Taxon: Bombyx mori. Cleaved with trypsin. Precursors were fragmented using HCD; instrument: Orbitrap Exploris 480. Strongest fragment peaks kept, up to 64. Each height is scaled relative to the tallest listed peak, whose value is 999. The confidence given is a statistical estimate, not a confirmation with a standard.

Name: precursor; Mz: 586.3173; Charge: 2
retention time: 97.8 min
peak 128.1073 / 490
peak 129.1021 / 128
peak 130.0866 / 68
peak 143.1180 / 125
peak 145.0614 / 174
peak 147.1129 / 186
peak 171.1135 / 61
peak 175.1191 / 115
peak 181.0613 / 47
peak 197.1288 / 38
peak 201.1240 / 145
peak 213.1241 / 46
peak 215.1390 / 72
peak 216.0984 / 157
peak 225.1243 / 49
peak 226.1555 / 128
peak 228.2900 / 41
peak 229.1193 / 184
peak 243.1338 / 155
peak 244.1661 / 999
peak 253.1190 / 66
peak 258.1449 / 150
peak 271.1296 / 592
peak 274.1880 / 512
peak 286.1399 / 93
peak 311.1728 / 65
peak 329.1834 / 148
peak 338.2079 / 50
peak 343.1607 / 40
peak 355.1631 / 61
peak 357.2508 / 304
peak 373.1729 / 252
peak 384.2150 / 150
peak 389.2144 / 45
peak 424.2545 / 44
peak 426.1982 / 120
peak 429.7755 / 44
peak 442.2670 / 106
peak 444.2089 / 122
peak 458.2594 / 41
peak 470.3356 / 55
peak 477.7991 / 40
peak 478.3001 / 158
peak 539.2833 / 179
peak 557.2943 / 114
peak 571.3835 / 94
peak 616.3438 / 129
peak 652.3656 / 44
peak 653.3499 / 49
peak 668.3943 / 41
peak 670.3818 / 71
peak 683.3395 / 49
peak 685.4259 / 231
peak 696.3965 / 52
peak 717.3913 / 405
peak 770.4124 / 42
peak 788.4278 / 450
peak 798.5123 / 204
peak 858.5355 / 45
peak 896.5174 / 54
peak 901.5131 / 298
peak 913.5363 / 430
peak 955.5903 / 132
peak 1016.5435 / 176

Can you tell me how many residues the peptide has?
The peptide is 10 residues long.

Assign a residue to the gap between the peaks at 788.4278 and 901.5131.
Between the peaks lies a gap of 113.0853, matching leucine or isoleucine (L/I), for which the residue mass is 113.0841.

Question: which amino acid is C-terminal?
The residue is arginine (R).

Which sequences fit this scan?
(+42.01)-LDLATNIDVR, probability 85%

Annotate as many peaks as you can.
a1 = 128.11, y1 = 175.12, a2 = 243.13, b2-18 = 253.12, b2 = 271.13, y2 = 274.19, int. TNI-18 = 311.17, int. TNI = 329.18, int. NID = 343.16, b3 = 384.22, y3 = 389.21, int. TNID = 444.21, y5 = 616.34, y6 = 717.39, y7-18 = 770.41, y7 = 788.43, y8 = 901.51, y9 = 1016.54

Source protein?
Apolipophorins (A0A8R2AHC4), residues 818 to 827 (not unique: other genes encoding it, 2).

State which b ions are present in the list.
b2 and b3.

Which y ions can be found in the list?
y1, y2, y3, y5, y6, y7, y8 and y9.